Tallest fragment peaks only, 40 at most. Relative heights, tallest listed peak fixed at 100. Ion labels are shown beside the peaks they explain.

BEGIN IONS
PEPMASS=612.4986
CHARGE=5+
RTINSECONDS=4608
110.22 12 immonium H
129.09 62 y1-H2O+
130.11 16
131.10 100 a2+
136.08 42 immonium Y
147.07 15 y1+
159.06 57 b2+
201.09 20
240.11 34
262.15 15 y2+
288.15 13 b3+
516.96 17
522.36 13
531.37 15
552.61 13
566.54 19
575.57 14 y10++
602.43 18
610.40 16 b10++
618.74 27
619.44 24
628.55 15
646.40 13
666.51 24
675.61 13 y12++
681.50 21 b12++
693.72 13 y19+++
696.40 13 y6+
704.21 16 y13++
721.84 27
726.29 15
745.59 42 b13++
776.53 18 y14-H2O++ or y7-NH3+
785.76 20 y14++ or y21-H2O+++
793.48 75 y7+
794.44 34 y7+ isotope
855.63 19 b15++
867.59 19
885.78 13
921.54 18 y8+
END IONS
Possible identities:
  SAEVYHYMTHAAQYGLSVEKPSFSLDK: 0.99
Formula: C138H204N34O43S; Calculated mass: 3057.4542 Da; Precursor error: +0.8 ppm; Bond coverage: 14 of 26; Precursor neutral mass: 3057.457 Da; Residues the ladder does not order: S1-A2, V4-M8, T9-H10, L16-S17, V18-E19, S22-L25

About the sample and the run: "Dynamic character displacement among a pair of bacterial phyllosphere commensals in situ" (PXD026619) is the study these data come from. Species listed for the study: Rhizobium sp. Leaf68 and Sphingomonas sp. Leaf257. Two leaf commensal bacteria, Sphingomonas Leaf257 and Rhizobium Leaf68, were recovered from Arabidopsis phyllosphere after mono- or co-colonization and their proteomes compared. Growth on agar served as a reference to in planta conditions. The aim was to test whether co-occurrence shifts proteome allocation. The peptides come from proteins digested with trypsin. Tandem mass spectra were obtained on Orbitrap Fusion by means of HCD fragmentation. Fragment m/z values are accurate only to about 0.5.